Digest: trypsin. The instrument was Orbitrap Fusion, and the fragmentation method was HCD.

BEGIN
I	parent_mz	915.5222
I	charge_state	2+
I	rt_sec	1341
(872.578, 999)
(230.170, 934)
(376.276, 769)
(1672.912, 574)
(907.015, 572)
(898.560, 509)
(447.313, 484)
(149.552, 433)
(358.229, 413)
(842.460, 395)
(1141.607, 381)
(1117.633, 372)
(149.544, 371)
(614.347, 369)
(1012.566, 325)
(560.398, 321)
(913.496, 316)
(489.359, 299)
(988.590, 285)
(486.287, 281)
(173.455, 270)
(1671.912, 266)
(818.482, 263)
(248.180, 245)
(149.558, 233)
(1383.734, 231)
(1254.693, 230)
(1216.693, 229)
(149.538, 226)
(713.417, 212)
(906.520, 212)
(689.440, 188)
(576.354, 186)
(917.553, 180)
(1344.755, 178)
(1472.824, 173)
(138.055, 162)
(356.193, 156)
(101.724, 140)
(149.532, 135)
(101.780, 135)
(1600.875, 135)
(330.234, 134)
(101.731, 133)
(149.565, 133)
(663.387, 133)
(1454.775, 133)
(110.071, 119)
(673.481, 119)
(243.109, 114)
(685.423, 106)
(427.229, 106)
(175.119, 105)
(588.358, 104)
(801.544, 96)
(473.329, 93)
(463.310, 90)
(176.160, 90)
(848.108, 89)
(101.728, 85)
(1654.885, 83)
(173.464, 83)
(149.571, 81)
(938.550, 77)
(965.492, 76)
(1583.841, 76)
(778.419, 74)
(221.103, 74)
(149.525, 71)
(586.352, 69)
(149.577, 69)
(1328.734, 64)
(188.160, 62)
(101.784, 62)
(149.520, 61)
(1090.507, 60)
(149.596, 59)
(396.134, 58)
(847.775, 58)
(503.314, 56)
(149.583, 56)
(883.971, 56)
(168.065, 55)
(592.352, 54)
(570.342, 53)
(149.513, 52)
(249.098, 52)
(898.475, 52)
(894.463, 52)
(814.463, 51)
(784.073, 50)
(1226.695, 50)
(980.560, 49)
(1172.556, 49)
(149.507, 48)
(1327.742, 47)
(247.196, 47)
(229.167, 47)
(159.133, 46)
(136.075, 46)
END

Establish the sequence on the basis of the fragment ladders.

The 2+ precursor ion, m/z 915.5222, has neutral mass 1829.030 Da.

With water plus a proton (19.018) as the starting point, the y ladder from the C-terminus reads:
y1 376.276: +357.258 = K(+229.16)
y2 447.313: +71.037 = A
y3 576.354: +129.041 = E
y4 689.440: +113.086 = L/I
y5 818.482: +129.042 = E
y6 917.553: +99.071 = V
y7 988.590: +71.037 = A
y8 1117.633: +129.043 = E
y9 1216.693: +99.060 = V
y10 1344.755: +128.062 = Q
y11 1472.824: +128.069 = Q
How far from the last y ion to MH+? 357.21 = Q with the terminal +229.16

The b series is read from the N-terminus and starts from a proton (1.007):
b1 358.229: +357.222 = Q with the terminal +229.16
b2 486.287: +128.058 = Q
b3 614.347: +128.060 = Q
b4 713.417: +99.070 = V
b5 842.460: +129.043 = E
b6 913.496: +71.036 = A
b7 1012.566: +99.070 = V
b8 1141.607: +129.041 = E
b9 1254.693: +113.086 = L/I
b10 1383.734: +129.041 = E
b11 1454.775: +71.041 = A
Whole peptide (MH+, less water) minus the last b ion: 357.25 = K(+229.16)

(+229.16)-QQQVEAVELEAK(+229.16), calculated mass 1829.030 Da, is the peptide that was matched. The ladders do not distinguish L from I.

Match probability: 0.99
Annotation:
- 230.17: tag ion
- 330.23: a1
- 356.19: internal QQV
- 358.23: b1
- 376.28: y1
- 447.31: y2
- 486.29: b2
- 576.35: y3
- 586.35: a3
- 614.35: b3
- 685.42: a4
- 689.44: y4
- 713.42: b4
- 814.46: a5
- 818.48: y5
- 842.46: b5
- 906.52: prec-H2O++
- 907.02: prec-NH3++
- 913.50: b6
- 917.55: y6
- 988.59: y7
- 1012.57: b7
- 1117.63: y8
- 1141.61: b8
- 1216.69: y9
- 1226.70: a9
- 1254.69: b9
- 1327.74: y10-NH3
- 1328.73: y10-NH3 isotope
- 1344.76: y10
- 1383.73: b10
- 1454.78: b11
- 1472.82: y11